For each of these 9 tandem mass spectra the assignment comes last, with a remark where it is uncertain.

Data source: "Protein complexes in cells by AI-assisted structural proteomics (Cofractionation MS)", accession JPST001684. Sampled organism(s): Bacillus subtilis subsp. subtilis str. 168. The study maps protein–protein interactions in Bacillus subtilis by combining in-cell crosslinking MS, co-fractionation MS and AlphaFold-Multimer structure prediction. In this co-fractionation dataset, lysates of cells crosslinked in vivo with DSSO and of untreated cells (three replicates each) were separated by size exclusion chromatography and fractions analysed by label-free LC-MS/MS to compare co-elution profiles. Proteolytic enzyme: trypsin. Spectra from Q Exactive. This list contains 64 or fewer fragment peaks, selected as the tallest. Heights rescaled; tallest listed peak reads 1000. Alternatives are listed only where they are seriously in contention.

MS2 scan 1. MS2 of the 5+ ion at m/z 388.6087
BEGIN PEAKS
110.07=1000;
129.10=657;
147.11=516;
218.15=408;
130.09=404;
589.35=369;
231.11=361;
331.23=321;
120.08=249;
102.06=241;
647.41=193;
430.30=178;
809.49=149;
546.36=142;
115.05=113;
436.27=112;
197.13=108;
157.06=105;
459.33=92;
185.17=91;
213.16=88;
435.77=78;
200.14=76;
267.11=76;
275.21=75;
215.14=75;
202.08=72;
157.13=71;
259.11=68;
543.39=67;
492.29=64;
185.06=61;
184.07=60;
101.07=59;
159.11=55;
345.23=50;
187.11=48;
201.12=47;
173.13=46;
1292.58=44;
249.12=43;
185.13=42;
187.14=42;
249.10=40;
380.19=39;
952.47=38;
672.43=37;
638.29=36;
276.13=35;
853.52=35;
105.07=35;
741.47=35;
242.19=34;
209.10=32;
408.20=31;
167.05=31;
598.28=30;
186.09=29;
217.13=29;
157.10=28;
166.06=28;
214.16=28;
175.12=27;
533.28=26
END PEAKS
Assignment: SNNEHGVAHAIHELVLAK (confidence 0.90)
Fragment ions:
imm. E	102.06
imm. H	110.07
y1-H2O	129.10
y1-NH3	130.09
y1	147.11
int(GV)	157.10
int(AI-CO)	157.13
b2-H2O	184.07
b2-NH3	185.06
int(AI)	185.13
int(LV-CO)	185.17
y2-H2O	200.14
y2-NH3	201.12
b2	202.08
int(AH)	209.10
int(LV)	213.16
y2	218.15
int(EH-H2O)	249.10
int(EH)	267.11
y3	331.23
int(IHE)	380.19
y4	430.30
y5	543.39
y6	672.43
y7	809.49

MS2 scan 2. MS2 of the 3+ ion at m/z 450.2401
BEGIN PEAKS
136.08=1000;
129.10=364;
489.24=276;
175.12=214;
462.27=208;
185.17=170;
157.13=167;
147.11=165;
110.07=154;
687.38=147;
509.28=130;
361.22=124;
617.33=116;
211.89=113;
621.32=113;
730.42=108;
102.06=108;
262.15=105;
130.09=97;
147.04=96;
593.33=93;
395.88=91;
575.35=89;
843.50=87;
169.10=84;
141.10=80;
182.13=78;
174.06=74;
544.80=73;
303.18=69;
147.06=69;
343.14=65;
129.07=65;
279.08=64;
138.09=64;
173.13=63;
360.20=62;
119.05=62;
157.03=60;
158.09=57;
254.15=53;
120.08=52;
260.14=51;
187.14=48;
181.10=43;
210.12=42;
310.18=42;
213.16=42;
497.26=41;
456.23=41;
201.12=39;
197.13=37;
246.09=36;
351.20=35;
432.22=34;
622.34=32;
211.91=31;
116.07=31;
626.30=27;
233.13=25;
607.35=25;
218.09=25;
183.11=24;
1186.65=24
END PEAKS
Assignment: YPAC[+71.0371]ILKGEGAR (confidence 0.90)
Fragment ions:
imm. E	102.06
imm. Y	136.08
y1-NH3	158.09
y1	175.12
a2	233.13
y3	303.18
int(PAC[+71.0371])	343.14
y11^3	395.88
y4	432.22
int(PAC[+71.0371]I)	456.23
y5	489.24
y9^2	509.28
y10^2	544.80
y11^2	593.33
y6	617.33
y7	730.42
y8	843.50

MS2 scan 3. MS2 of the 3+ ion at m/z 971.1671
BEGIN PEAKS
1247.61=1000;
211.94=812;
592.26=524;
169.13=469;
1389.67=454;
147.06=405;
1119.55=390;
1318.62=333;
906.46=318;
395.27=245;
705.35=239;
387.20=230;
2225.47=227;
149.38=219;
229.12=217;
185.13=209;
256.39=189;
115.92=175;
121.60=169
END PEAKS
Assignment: VLC[+71.0371]LASGGGQQGPVLAAAGADVTVLDNSEK (confidence 0.60)
Fragment ions:
int(LA)	185.13
int(LD)	229.12
b3	387.20
y5	592.26
y6	705.35
y10	1119.55
y12	1247.61
y13	1318.62
y14	1389.67

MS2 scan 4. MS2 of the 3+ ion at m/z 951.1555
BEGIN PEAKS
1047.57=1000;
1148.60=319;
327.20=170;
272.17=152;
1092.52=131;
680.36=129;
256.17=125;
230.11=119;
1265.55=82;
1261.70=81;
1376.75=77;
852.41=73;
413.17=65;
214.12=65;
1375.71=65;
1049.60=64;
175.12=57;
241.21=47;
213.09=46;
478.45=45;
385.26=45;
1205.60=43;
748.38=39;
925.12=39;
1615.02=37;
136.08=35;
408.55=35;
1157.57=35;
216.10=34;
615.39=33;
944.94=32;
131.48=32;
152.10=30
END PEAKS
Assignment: GDPPKEDLPDAEIVNLTPGTMLYLPR (confidence 0.90)
Fragment ions:
imm. Y	136.08
y1	175.12
int(DP)	213.09
int(VN)	214.12
y2	272.17
int(IVN)	327.20
y3	385.26
int(PDAE)	413.17
int(PPKEDL)	680.36
b8	852.41
y9	1047.57
y10	1148.60
y11	1261.70

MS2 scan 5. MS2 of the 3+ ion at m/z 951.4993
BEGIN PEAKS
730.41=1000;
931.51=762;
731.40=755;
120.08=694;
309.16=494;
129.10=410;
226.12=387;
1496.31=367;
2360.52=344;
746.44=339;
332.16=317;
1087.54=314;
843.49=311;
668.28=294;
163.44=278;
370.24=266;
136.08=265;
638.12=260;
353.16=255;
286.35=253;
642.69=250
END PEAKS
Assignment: KQLPAYMVPQTFTFLDELPLTTNGK (confidence 0.30); KQLPAYMVPQTFTFLDEIPLTTNGK (confidence 0.30)
These differ only by I and L, which have the same mass.
Fragment ions (top candidate):
b2-H2O^2	120.08
y1-H2O	129.10
imm. Y	136.08
int(PQ)	226.12
int(PAY)	332.16
b3	370.24
y7	730.41
y8	843.49
b8	931.51
y10	1087.54

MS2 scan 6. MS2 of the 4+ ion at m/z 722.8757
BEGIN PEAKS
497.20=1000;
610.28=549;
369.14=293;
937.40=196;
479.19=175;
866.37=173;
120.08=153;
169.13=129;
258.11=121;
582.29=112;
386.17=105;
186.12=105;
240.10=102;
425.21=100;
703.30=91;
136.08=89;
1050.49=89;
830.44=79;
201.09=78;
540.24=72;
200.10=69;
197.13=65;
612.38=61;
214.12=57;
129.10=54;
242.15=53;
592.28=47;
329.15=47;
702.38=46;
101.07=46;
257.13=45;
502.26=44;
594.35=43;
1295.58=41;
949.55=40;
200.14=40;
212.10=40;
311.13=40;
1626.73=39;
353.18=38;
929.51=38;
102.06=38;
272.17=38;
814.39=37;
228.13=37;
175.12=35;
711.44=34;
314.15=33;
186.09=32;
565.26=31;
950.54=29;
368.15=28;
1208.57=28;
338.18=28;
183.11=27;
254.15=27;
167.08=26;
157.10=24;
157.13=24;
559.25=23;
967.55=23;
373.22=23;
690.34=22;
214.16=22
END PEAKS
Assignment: QVISLAVAQGVPVPSFSSALAYYDSYR (confidence 0.99)
Fragment ions:
a1	101.07
imm. F	120.08
imm. Y	136.08
y1	175.12
a2	200.14
b2	228.13
int(AVA)	242.15
int(GVP)	254.15
int(AQG)	257.13
y2	338.18
y3	425.21
y4	540.24
b6-H2O	594.35
b6	612.38
y5	703.30
b7	711.44
y6	866.37
y7	937.40
b10-H2O	949.55
b10-NH3	950.54
b10	967.55
y8	1050.49
y10	1208.57
y11	1295.58
y14	1626.73

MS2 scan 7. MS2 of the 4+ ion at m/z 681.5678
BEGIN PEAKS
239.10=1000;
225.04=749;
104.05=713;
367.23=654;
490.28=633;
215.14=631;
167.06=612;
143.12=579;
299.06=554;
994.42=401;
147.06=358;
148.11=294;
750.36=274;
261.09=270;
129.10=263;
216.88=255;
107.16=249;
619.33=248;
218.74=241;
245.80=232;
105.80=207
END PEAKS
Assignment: ELGIAANAMEALC[+71.0371]DQKDEMEMIAR (confidence 0.60)
Fragment ions:
imm. M	104.05
a2	215.14
y4	490.28
y5	619.33
y6	750.36
y8	994.42

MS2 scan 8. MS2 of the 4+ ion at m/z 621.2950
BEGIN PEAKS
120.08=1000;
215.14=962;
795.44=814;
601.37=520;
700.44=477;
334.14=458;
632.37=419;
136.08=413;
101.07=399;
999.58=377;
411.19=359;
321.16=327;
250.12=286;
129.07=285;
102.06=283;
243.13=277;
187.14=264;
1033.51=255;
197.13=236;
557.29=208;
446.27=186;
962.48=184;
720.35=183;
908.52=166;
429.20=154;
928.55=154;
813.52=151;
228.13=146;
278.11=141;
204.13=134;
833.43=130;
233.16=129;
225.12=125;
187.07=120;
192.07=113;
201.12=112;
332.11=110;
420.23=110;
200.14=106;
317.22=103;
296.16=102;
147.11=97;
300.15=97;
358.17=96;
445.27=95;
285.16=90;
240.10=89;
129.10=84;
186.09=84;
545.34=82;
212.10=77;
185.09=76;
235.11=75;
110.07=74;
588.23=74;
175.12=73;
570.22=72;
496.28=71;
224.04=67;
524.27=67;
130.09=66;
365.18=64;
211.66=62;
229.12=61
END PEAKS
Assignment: AGQTDDLEQTINYAELYHVC[+71.0371]K (confidence 0.90)
Fragment ions:
a2	101.07
imm. E	102.06
imm. H	110.07
b2	129.07
y1-H2O	129.10
y1-NH3	130.09
imm. Y	136.08
y1	147.11
b3-NH3	240.10
y2	321.16
int(TDD)	332.11
b4	358.17
y3	420.23
y4	557.29
b6-H2O	570.22
b6	588.23
y5	720.35
y6	833.43
y7	962.48
y8	1033.51

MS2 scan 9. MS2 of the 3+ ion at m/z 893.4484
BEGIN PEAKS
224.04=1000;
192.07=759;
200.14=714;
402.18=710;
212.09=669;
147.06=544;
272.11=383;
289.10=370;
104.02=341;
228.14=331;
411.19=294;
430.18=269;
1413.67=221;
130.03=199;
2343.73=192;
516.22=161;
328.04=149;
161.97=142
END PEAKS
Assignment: NLC[+71.0371]NIPC[+71.0371]SALLSSDITASVNC[+71.0371]AKK (confidence 0.60)
Fragment ions:
a2	200.14
b2	228.14
b3	402.18
int(PC[+71.0371]SA)	430.18
b4	516.22